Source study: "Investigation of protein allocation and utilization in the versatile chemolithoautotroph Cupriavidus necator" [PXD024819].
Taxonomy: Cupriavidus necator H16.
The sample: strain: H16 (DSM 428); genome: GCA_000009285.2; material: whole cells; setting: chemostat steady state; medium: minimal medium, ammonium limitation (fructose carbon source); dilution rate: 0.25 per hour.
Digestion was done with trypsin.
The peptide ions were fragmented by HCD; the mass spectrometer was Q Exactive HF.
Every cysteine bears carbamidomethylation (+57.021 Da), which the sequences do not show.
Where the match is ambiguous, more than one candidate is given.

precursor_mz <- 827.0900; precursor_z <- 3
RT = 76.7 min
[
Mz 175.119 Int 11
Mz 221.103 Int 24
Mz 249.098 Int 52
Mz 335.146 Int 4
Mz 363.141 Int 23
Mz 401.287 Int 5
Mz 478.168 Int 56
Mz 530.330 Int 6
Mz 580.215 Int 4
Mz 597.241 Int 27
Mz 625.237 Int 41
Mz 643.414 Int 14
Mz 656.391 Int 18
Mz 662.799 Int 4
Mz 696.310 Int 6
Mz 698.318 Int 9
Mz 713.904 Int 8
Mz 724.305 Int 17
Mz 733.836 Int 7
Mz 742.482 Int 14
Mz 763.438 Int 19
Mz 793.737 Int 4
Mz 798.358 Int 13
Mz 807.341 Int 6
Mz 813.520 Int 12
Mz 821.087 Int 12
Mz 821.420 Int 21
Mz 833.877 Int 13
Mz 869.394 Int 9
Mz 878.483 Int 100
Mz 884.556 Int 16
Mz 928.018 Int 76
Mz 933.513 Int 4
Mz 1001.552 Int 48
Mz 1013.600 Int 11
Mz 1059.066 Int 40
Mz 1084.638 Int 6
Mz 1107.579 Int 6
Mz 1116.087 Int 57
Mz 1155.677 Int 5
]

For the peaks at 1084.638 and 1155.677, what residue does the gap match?
Measured gap 71.039 versus residue mass 71.037: a match to alanine (A).

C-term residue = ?
R (arginine).

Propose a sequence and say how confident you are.
(-17.03)-QHNDFVTEVDRAAEAAVIEILR 99%

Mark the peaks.
878.483 y16^2, 928.018 y17^2, 1116.087 y20^2, 478.168 b4, 249.098 b2, 1001.552 y18^2, 625.237 b5, 1059.066 y19^2, 597.241 a5, 221.103 a2, 363.141 b3, 821.420 prec-NH3^3, 763.438 y14^2, 656.391 y12^2, 724.305 b6, 884.556 y8, 643.414 y5, 742.482 y6, 798.358 b14^2, 833.877 b15^2, 813.520 y7, 821.087 prec-H2O^3, 175.119 y1, 1013.600 y9, 869.394 b16^2, 698.318 b12^2, 713.904 y13^2, 733.836 b13^2, 696.310 a6, 530.330 y4, 1084.638 y10, 1107.579 y20-NH3^2, 807.341 b7-H2O, 401.287 y3, 1155.677 y11, 335.146 a3, 662.799 b11^2

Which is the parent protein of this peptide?
Inositol-1-monophosphatase (suhB, Q0KCB6), residues 35 to 56.

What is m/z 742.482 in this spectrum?
Assignment for m/z 742.482: y6, i.e. the last 6 residues (VIEILR), charge 1+.

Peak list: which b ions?
b2, b3, b4, b5, b6, b11, b12, b13, b14, b15 and b16.